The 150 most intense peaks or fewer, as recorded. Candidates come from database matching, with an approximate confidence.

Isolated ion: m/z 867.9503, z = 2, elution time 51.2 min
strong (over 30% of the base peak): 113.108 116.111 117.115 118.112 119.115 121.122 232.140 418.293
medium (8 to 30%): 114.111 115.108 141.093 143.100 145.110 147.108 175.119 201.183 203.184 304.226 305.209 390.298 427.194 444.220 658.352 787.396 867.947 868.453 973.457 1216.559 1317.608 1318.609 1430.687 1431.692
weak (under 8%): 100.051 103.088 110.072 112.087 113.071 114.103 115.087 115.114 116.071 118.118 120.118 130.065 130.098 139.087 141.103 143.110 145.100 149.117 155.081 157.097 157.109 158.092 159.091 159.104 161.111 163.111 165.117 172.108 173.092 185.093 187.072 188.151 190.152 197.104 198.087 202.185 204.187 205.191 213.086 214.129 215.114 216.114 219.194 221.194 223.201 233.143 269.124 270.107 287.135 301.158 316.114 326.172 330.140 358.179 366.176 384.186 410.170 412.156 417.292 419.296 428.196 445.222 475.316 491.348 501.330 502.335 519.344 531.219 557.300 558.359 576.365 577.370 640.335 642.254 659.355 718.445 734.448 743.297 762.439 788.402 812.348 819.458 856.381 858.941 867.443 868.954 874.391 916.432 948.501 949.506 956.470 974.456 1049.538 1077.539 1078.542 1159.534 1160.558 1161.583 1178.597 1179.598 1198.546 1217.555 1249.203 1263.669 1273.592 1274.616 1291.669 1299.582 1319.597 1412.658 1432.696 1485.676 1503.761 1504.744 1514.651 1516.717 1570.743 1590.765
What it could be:
* (+304.21)-ITGWGEETLPDGR, confident
Modifications: an iTRAQ 8-plex tag on the N-terminus
Bonds covered: 11 of 12
From protein: Tubulointerstitial nephritis antigen-like (TINAGL1, Q9GZM7)
Location: 404-416
Measured neutral mass: 1733.886 Da
Order not fixed by the main ion series: P10-D11
Interpreted peaks: y2+ (232.140); reporter ion (113.108); reporter ion (117.115); reporter ion (119.115); b1+ (418.293); reporter ion (121.122); reporter ion (116.111); reporter ion (118.112); reporter ion (114.111); y12+ (1317.608); reporter ion (115.108); y4+ (444.220); y12+ isotope (1318.609); whole tag (305.209); y9+ (973.457); a1+ (390.298); precursor++ (867.947); y11+ (1216.559); y4-NH3+ (427.194); precursor++ isotope (868.453); y6+ (658.352); y1+ (175.119); y7+ (787.396); b3+ (576.365); y2+ isotope (233.143); a4+ (734.448); y1-NH3+ (158.092); y2-NH3+ (215.114); y11+ isotope (1217.555); immonium W (159.091); b2-H2O+ (501.330); b2+ (519.344); y5+ (557.300); int PD (213.086); b1+ isotope (419.296); y10+ (1159.534); immonium R-NH3 (112.087); b6+ (948.501); b8+ (1178.597); b4+ (762.439); y9+ isotope (974.456); b7+ (1077.539); y7+ isotope (788.402); y4+ isotope (445.222); b9+ (1291.669); int GE (187.072); precursor++ 2nd isotope (868.954); int PDG (270.107); y3-NH3+ (330.140); b7+ isotope (1078.542); y8+ (916.432); y6+ isotope (659.355); y1-H2O+ (157.109); reporter ion (118.118); int PD-CO (185.093); b6+ isotope (949.506); b8+ isotope (1179.598); y12-H2O+ (1299.582); b2-H2O+ isotope (502.335); reporter ion (120.118); b5+ (819.458); b3+ isotope (577.370); precursor-H2O++ (858.941); y2-H2O+ (214.129); int GEE (316.114); reporter ion (114.103); b11+ (1503.761); y11-H2O+ (1198.546); y4-NH3+ isotope (428.196); b3-H2O+ (558.359); int LPD (326.172); y6-H2O+ (640.335); reporter ion (115.114); a2+ (491.348)

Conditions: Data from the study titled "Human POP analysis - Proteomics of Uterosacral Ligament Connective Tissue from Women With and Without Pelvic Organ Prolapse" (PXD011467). The sample was obtained from Homo sapiens. Tissue ground in liquid nitrogen, extracted in SDS/DTT/Tris buffer at 95 °C with sonication, tryptic digestion, iTRAQ labelling, LC-MS/MS on a Q Exactive. Sample details: material: uterosacral ligament connective tissue. Proteins were subjected to digestion with trypsin. Mass spectrometer: Q Exactive.